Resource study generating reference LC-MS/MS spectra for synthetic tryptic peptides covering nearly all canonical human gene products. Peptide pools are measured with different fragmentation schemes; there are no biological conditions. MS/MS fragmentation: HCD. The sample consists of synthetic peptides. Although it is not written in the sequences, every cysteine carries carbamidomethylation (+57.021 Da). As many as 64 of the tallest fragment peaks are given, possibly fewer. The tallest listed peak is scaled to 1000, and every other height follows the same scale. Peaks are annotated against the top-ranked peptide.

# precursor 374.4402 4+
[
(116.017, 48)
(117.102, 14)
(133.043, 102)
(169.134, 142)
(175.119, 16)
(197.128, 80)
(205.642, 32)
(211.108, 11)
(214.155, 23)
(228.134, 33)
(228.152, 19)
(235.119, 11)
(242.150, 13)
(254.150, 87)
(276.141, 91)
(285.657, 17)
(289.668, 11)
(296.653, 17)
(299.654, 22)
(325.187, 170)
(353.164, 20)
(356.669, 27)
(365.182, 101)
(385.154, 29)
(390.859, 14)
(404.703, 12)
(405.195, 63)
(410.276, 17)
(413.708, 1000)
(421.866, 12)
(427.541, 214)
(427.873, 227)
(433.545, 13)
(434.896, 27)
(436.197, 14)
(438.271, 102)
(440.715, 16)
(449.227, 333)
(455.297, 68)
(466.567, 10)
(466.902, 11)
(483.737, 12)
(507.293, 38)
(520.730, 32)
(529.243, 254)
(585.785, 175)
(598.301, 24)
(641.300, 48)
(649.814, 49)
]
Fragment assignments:
y1	175.12
y3	436.20
y4(2+)	296.65
y5(2+)	365.18
y6(2+)	413.71
y6(3+)	276.14
y7(2+)	449.23
y8(2+)	529.24
y8(3+)	353.16
y9(2+)	585.79
y9(3+)	390.86
y10(2+)	649.81
y10(3+)	433.55
y11(3+)	466.57
b2	197.13
b3	325.19
b4	438.27
b5	598.30
y5-NH3(2+)	356.67
y6-H2O(2+)	404.70
y6-NH3(2+)	405.20
y7-NH3(2+)	440.72
y8-NH3(2+)	520.73
y10-NH3(2+)	641.30
a2	169.13
a4	410.28
int QL-CO	214.16
int VQ	228.13
int PH	235.12
int QL	242.15
imm C(cam)	133.04
y11(3+) iso1	466.90
Proposed sequence: PVQLCAPHRTCR (99%)
Mods: only the fixed ones
Theoretical neutral mass: 1493.7344 Da
Explained intensity: 77%
Backbone bonds with an ion: 10 of 11
Order taken from the database: T10-C11